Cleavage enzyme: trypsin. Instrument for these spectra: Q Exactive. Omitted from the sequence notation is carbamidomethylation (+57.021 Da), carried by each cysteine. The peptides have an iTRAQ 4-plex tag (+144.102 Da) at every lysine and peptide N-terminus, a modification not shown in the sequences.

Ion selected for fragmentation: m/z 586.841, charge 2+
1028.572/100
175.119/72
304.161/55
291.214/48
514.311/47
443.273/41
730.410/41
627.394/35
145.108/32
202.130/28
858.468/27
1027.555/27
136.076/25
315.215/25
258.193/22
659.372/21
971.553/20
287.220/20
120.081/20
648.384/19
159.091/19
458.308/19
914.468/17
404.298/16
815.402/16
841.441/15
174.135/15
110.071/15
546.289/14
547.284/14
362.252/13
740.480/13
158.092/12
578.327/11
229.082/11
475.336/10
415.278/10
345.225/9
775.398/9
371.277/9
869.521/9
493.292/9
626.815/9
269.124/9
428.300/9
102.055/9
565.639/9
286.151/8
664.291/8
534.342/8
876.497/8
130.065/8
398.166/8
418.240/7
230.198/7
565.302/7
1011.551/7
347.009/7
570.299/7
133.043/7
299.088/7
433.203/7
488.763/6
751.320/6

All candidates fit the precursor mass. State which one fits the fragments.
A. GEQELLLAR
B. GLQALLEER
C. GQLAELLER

It's B: GLQALLEER.

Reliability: 99%
Ion assignments: 175.119 = y1 +R, 304.161 = y2 +E, 433.203 = y3 +E, 546.289 = y4 +L, 659.372 = y5 +L, 730.410 = y6 +A, 858.468 = y7 +Q, 971.553 = y8 +L, 202.130 = b1 +G, 315.215 = b2 +L, 443.273 = b3 +Q, 514.311 = b4 +A, 627.394 = b5 +L, 740.480 = b6 +L, 869.521 = b7 +E, 158.092 = y1-17, 286.151 = y2-18, 841.441 = y7-17, 174.135 = a1, 287.220 = a2, 415.278 = a3, 578.327 = p-17^2+, 102.055 = Imm-E, 145.108 = intact tag